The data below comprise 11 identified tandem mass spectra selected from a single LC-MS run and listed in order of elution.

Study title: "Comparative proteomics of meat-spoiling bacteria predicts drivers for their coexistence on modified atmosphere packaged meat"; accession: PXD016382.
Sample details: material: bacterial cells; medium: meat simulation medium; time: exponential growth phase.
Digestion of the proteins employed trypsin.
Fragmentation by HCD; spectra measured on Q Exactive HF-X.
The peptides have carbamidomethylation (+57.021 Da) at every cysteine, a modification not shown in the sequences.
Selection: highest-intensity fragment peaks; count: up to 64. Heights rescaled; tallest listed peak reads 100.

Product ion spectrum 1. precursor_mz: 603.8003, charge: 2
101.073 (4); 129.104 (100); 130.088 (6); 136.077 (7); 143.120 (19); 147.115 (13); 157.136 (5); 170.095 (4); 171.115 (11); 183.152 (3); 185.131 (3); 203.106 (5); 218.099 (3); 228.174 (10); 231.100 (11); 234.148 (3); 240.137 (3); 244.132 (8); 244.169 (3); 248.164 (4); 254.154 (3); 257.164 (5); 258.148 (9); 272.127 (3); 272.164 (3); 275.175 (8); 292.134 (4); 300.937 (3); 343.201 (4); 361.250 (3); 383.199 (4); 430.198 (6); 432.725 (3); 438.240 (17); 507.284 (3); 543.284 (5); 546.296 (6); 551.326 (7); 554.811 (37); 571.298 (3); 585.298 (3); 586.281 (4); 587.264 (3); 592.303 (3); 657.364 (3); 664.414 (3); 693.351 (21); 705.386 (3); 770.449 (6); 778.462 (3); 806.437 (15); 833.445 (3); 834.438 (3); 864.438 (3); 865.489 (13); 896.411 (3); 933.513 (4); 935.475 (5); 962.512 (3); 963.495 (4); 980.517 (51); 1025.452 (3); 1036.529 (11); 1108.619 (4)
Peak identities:
ion	m/z
y1	147.115
y6	592.303
y7	705.386
y8	833.445
y1-NH3	130.088
y2-H2O	244.132
a2	218.099
Best match: NMQQLTAASDK
Reliability: 0.90
Modifications: none; Formula: C48H83N15O19S; Calculated mass: 1205.5710 Da; Backbone bonds with an ion: 4 of 10; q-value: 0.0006

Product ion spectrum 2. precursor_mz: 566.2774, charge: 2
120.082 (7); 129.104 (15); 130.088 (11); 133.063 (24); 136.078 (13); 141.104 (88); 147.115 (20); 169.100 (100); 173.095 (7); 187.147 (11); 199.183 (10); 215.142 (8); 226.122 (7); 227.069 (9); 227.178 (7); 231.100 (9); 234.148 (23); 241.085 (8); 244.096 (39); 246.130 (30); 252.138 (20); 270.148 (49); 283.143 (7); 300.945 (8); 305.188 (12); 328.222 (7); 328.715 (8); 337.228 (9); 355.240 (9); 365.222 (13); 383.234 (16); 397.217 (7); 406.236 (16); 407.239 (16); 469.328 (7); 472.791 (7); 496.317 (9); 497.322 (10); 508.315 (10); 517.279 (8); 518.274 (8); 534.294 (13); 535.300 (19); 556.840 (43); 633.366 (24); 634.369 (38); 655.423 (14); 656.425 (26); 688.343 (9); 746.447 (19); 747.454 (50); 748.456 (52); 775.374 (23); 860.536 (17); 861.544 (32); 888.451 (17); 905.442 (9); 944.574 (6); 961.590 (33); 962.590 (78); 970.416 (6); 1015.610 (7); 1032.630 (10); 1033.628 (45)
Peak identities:
ion	m/z
y1	147.115
y2	234.148
y3	397.217
y6	688.343
y7	775.374
y8	888.451
b2	244.096
y1-H2O	129.104
y1-NH3	130.088
b2-NH3	227.069
immonium F	120.082
immonium Y	136.078
Best match: DQLSGFSYSK
Reliability: 0.90
Modifications: none; Formula: C50H74N12O18; Calculated mass: 1130.5244 Da; Backbone bonds with an ion: 6 of 9; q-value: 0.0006

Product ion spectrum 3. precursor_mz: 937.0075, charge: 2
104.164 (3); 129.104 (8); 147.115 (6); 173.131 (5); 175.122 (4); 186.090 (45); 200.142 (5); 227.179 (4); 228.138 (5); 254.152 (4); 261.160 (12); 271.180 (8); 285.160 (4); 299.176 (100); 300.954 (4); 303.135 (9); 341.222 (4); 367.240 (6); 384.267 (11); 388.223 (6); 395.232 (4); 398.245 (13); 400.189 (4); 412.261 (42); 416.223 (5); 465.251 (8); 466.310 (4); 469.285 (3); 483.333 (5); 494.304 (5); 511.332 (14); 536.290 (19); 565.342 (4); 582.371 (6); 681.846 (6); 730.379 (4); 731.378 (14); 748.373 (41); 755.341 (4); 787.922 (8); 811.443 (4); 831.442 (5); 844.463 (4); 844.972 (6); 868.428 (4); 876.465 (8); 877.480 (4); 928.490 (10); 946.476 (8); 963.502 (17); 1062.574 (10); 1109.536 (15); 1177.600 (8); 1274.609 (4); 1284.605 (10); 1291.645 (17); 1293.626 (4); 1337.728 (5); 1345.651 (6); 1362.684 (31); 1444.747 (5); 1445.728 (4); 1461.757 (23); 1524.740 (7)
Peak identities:
ion	m/z
y1	147.115
y2	261.160
y4	465.251
y5	536.290
y7	748.373
y8	876.465
y9	963.502
y10	1062.574
y11	1177.600
y12	1291.645
y13	1362.684
y13++	681.846
y14	1461.757
y14++	731.378
y15++	787.922
y16++	844.463
b2	186.090
b3	299.176
b4	412.261
b5	511.332
b6	582.371
b8	811.443
b13	1337.728
y1-H2O	129.104
y9-NH3	946.476
y12-NH3	1274.609
y13-NH3	1345.651
b4-NH3	395.232
b5-NH3	494.304
b6-NH3	565.342
a3	271.180
a4	384.267
a5	483.333
precursor-NH3++	928.490
internal NL-CO	200.142
internal LI	227.179
internal NL	228.138
internal VAN	285.160
internal NLI	341.222
internal IVAN	398.245
internal VAND	400.189
y16++ M+1	844.972
Best match: ANLIVANDVSKPDAGFNK
Reliability: 0.99
Modifications: none; Formula: C82H133N23O27; Calculated mass: 1871.9741 Da; Backbone bonds with an ion: 14 of 17; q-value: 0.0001

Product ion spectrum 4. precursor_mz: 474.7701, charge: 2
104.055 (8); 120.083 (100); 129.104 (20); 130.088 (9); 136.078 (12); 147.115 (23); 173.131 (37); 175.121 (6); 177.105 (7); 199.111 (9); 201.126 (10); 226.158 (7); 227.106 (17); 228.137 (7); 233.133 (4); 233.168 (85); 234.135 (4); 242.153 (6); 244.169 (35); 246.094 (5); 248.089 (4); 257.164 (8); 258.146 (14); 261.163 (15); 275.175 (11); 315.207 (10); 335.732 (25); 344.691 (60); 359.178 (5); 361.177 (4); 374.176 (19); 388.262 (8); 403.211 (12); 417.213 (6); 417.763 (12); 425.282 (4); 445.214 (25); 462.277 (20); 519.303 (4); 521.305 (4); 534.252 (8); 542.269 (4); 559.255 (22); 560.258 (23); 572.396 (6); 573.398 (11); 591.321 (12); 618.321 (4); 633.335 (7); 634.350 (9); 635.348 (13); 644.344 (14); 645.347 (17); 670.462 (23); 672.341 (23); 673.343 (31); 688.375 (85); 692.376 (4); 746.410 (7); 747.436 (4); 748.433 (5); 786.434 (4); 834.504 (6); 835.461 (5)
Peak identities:
ion	m/z
y1	147.115
y2	244.169
y3	315.207
y4	462.277
y5	591.321
y6	688.375
y6++	344.691
b2	261.163
y1-H2O	129.104
y1-NH3	130.088
y2-H2O	226.158
a2	233.168
internal PE-CO	199.111
internal PE	227.106
internal FPE	374.176
internal PEFA	445.214
internal PEFAP	542.269
immonium F	120.083
Best match: LFPEFAPK
Reliability: 0.99
Modifications: none; Formula: C48H69N9O11; Calculated mass: 947.5117 Da; Backbone bonds with an ion: 6 of 7; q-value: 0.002
Further peaks fit a co-eluting peptide: DRETGLLNMIQK, charge 3, m/z 473.26; its peaks: y2 275.175, y3 388.262, y4 519.303, b5 559.255, b6 672.341

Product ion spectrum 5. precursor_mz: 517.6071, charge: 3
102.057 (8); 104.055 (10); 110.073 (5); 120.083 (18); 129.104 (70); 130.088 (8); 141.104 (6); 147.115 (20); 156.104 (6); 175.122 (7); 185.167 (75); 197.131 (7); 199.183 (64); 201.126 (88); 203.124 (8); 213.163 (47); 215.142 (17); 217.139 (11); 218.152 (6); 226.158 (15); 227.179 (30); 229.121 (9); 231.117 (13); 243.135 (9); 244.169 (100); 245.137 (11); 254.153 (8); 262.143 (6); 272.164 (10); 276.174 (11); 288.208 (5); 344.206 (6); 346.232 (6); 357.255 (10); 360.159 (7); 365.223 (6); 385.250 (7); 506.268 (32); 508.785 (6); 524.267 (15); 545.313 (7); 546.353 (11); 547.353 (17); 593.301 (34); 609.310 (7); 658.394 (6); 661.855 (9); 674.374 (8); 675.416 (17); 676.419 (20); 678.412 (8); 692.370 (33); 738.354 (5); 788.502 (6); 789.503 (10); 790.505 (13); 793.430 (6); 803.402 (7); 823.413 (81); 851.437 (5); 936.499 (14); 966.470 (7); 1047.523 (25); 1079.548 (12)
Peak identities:
ion	m/z
y1	147.115
y5	545.313
y7	803.402
y9	1047.523
y9++	524.267
y11++	661.855
b2	229.121
y1-H2O	129.104
y1-NH3	130.088
a2	201.126
immonium E	102.057
immonium F	120.083
Best match: DIFKPFEEANNVK
Reliability: 0.90
Modifications: none; Formula: C71H107N17O22; Calculated mass: 1549.7777 Da; Backbone bonds with an ion: 5 of 12; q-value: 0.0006
Further peaks fit a co-eluting peptide: VLMVSPFDK, charge 2, m/z 518.29; its peaks: b2 213.163, y2 262.143, b3 344.206, y4 506.268, y5 593.301, y6 692.370, y7 823.413, y8 936.499

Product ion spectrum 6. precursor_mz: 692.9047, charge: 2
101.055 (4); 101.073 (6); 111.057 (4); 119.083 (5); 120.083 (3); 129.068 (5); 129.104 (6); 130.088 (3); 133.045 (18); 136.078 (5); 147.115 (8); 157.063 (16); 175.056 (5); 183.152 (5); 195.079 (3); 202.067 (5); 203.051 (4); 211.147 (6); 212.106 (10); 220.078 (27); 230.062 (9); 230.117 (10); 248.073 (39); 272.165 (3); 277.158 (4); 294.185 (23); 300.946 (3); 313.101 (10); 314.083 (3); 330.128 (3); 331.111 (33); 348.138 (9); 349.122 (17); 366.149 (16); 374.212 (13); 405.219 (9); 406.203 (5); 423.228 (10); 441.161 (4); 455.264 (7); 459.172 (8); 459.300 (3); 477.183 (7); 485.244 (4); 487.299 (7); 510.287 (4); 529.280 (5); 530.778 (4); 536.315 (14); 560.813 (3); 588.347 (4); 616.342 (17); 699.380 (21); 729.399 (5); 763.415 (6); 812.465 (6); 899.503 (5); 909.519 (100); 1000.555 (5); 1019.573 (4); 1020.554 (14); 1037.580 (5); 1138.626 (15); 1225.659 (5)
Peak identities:
ion	m/z
y5	529.280
y7	729.399
y9	899.503
y10	1000.555
b3	272.165
Best match: IASLTGLSIPEGAR
Reliability: 0.90
Modifications: none; Formula: C60H105N17O20; Calculated mass: 1383.7722 Da; Backbone bonds with an ion: 5 of 13; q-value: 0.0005
Further peaks fit a co-eluting peptide: CSTQPIYLEFK, charge 2, m/z 693.35; its peaks: y1 147.115, b2 248.073, y2 294.185, b3 349.122, y3 423.228, b4 477.183, y4 536.315, y5 699.380, y6 812.465, y7 909.519, y8 1037.580, y9 1138.626, y10 1225.659

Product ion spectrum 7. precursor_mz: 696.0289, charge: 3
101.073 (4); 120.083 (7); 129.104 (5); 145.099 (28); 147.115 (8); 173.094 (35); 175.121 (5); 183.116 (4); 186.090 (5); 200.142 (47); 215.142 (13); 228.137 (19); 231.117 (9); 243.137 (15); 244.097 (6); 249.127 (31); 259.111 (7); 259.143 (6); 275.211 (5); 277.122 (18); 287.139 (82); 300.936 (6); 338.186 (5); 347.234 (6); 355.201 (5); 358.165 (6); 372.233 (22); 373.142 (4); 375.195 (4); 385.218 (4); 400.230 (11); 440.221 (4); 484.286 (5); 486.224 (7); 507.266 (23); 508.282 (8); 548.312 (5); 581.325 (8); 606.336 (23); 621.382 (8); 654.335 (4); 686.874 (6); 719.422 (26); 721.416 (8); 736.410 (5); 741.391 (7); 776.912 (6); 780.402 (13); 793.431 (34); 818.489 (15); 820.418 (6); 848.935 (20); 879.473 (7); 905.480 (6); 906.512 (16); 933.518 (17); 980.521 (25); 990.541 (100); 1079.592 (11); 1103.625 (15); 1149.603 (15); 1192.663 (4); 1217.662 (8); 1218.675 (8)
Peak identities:
ion	m/z
y1	147.115
y2	275.211
y5	548.312
y7	780.402
y8	879.473
y9	980.521
y10	1079.592
y14++	741.391
y15++	776.912
y16++	820.418
y17++	848.935
y18++	905.480
b2	277.122
y1-H2O	129.104
y3-H2O	372.233
b2-H2O	259.111
a2	249.127
immonium F	120.083
Best match: EFIGSASSDLVTVTMTGDKK
Reliability: 0.99
Modifications: none; Formula: C89H148N22O33S; Calculated mass: 2085.0300 Da; Backbone bonds with an ion: 12 of 19; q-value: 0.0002
Further peaks fit a co-eluting peptide: TANIGDVIVCTVK, charge 2, m/z 695.39; its peaks: b2 173.094, b3 287.139, y3 347.234, y4 507.266, y5 606.336, y6 719.422, y7 818.489, y8 933.518, y9 990.541, y10 1103.625

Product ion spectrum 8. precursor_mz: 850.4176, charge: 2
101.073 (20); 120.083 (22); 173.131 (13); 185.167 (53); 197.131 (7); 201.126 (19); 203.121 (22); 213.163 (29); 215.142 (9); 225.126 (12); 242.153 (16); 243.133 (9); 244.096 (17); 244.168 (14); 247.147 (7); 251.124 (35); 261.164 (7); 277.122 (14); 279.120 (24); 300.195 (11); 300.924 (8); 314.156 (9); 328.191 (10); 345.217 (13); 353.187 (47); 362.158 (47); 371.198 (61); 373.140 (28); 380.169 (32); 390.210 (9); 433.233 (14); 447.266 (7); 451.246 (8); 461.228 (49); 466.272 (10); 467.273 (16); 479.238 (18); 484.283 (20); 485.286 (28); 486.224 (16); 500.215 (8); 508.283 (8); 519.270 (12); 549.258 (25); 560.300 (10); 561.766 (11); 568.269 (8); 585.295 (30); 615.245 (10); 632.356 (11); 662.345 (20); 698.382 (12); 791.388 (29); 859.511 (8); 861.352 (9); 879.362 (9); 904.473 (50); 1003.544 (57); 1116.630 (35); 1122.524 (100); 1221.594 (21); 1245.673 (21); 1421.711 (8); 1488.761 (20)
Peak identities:
ion	m/z
y2	244.168
y3	345.217
y4	508.283
y9	1122.524
y9++	561.766
y10	1221.594
y12	1421.711
b2	279.120
b3	380.169
b4	479.238
y3-NH3	328.191
b3-H2O	362.158
b4-H2O	461.228
b5-H2O	560.300
a2	251.124
a4	451.246
internal TVV	300.195
internal PSWED	615.245
immonium F	120.083
Best match: FMTVVPSWEDYTPK
Reliability: 0.99
Modifications: none; Formula: C80H114N16O23S; Calculated mass: 1698.7963 Da; Backbone bonds with an ion: 7 of 13; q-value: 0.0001
Further peaks fit a co-eluting peptide: LVDQEIVLEISDEAK, charge 2, m/z 850.96; its peaks: b2 213.163, y5 549.258, b5 585.295, y6 662.345, b6 698.382, y7 791.388, y8 904.473, y9 1003.544, y10 1116.630, y11 1245.673, y13 1488.761

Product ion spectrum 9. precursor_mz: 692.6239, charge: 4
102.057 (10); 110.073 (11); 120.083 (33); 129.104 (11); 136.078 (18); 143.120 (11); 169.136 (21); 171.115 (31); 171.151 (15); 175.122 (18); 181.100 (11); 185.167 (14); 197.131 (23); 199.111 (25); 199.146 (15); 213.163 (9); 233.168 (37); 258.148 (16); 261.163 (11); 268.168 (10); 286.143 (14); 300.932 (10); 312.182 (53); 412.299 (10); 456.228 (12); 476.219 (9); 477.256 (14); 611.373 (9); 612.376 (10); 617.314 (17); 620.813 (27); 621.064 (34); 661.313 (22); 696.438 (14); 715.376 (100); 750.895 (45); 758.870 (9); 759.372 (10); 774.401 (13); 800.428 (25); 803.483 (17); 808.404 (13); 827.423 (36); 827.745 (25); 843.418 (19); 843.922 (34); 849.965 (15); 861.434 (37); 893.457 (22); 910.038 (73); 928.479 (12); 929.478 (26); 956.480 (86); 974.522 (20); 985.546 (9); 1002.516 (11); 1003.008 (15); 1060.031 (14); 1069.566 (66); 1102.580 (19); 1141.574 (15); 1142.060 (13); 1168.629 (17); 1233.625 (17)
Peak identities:
ion	m/z
y1	175.122
y2	312.182
y5	661.313
y6	774.401
y7	861.434
y8	974.522
y9	1102.580
y10	1233.625
y10++	617.314
y12++	715.376
y12+++	477.256
y13++	750.895
y14++	800.428
y15++	849.965
b4	412.299
b9	956.480
b10	1069.566
b11	1168.629
y7-H2O	843.418
internal VA-CO	143.120
internal PV-CO	169.136
internal VA	171.115
internal VV-CO	171.151
internal IV-CO	185.167
internal PV	197.131
internal VV	199.146
internal IV	213.163
internal VAP	268.168
immonium E	102.057
immonium H	110.073
immonium F	120.083
Best match: KAIVNADDEIVVAPVMQLSLSFDHR
Reliability: 0.99
Modifications: none; Formula: C122H199N33O38S; Calculated mass: 2766.4375 Da; Backbone bonds with an ion: 14 of 24; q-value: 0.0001

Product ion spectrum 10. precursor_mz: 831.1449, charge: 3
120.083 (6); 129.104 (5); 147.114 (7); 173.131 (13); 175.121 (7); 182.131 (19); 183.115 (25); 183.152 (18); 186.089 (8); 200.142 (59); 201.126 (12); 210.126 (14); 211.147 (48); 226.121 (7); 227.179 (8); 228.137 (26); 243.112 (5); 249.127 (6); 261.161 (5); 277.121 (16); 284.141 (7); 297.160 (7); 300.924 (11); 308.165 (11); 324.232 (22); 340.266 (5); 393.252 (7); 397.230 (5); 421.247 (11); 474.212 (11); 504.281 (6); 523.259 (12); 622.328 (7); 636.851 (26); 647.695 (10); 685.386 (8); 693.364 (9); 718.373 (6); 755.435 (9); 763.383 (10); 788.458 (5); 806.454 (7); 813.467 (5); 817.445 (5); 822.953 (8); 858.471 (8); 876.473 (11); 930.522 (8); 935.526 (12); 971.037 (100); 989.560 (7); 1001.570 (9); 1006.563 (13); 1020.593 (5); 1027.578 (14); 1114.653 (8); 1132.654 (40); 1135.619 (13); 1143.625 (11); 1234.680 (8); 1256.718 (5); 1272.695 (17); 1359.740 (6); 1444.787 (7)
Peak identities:
ion	m/z
y1	175.121
y6	788.458
y7	935.526
y8	1006.563
y9	1143.625
y10	1256.718
y12	1444.787
y14++	822.953
y15++	858.471
y17++	971.037
y18++	1027.578
y20++	1132.654
y20+++	755.435
b2	228.137
b2-H2O	210.126
b3-NH3	308.165
b4-NH3	421.247
a2	200.142
internal SI-CO	173.131
internal SI-H2O	183.115
internal PL-CO	183.152
internal SI	201.126
internal PL	211.147
internal PQ	226.121
internal LL	227.179
internal PQA	297.160
internal PLL	324.232
immonium F	120.083
Best match: QVPLLPQASISTLHAFCLQVIR
Reliability: 0.99
Modifications: only the fixed ones; Formula: C113H187N31O30S; Calculated mass: 2490.3781 Da; Backbone bonds with an ion: 12 of 21; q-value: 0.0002

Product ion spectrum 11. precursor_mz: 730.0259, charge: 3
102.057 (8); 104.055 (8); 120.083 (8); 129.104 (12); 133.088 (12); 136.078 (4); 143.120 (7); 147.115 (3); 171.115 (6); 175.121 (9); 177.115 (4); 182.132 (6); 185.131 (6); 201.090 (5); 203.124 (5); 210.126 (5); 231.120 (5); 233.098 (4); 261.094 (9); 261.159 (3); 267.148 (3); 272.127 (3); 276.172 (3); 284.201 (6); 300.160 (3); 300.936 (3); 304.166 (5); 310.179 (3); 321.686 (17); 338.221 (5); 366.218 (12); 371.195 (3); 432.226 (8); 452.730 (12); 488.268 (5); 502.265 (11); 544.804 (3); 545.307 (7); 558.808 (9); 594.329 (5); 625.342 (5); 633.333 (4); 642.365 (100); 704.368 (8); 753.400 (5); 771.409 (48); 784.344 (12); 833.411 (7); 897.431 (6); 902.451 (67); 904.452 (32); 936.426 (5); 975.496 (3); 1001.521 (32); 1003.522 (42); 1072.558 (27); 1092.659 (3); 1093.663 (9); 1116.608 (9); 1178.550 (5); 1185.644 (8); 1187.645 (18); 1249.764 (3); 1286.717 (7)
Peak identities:
ion	m/z
y1	147.115
y2	310.179
y6	784.344
y7	897.431
b7	936.426
b9	1178.550
y1-H2O	129.104
immonium E	102.057
immonium Y	136.078
Best match: KDWVEDYLELLSEEEYK
Reliability: 0.90
Modifications: none; Formula: C100H146N20O35; Calculated mass: 2187.0259 Da; Backbone bonds with an ion: 6 of 16; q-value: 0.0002
Further peaks fit a co-eluting peptide: FKEDLAEAVIAVMEPIQER, charge 3, m/z 730.06; its peaks: y1 175.121, b2 276.172, y2 304.166, y3 432.226, y4 545.307, b5 633.333, y5 642.365, b6 704.368, y6 771.409, b7 833.411, y7 902.451, b8 904.452, y8 1001.521, b9 1003.522, y9 1072.558, b10 1116.608, y10 1185.644, b11 1187.645, b12 1286.717